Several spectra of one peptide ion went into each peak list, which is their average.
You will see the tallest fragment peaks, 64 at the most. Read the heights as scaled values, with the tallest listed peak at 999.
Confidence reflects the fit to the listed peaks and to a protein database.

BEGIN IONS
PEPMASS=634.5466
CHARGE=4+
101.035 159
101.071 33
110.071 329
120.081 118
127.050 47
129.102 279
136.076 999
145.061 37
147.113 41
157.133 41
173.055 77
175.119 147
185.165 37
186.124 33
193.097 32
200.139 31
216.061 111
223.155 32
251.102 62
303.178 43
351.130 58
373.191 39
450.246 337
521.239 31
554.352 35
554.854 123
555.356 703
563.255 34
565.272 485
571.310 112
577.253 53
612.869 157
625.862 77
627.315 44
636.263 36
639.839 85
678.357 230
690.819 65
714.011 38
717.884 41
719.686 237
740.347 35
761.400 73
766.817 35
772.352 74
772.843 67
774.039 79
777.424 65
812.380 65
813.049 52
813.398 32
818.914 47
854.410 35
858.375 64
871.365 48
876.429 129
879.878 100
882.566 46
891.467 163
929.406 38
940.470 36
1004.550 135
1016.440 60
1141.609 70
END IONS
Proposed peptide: [+43.0058]-GDYGGYKDDSGVHHLNVLDFQR - probable, 95%; alternatively GDYGGYK[+43.0058]DDSGVHHLNVLDFQR - outside chance, 5%
Modified residues: carbamylation on the N-terminus
Monoisotopic mass: 2534.1575 Da
Share of listed intensity explained: 65%
Backbone bonds with an ion: 18 of 21
Order not fixed by the main ion series: G4-Y6, G11-V12
Fragment annotation under the best match:
m/z 101.035: b1
m/z 101.071: Imm-Q
m/z 110.071: Imm-H
m/z 120.081: Imm-F
m/z 127.050: SG-18 internal
m/z 136.076: Imm-Y
m/z 145.061: SG internal
m/z 175.119: y1
m/z 216.061: b2
m/z 303.178: y2
m/z 351.130: a3
m/z 450.246: y3
m/z 565.272: y4
m/z 571.310: y9^2
m/z 627.315: y16^3
m/z 639.839: y10^2
m/z 678.357: y5
m/z 717.884: y12^2
m/z 719.686: y19^3
m/z 761.400: y13^2
m/z 774.039: y20^3
m/z 777.424: y6
m/z 812.380: y21^3
m/z 818.914: y14^2
m/z 871.365: b16-17^2
m/z 876.429: y15^2
m/z 879.878: b16^2
m/z 891.467: y7
m/z 929.406: b17^2
m/z 940.470: y16^2
m/z 1004.550: y8
m/z 1141.609: y9

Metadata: The material is from Escherichia coli. These are HCD spectra.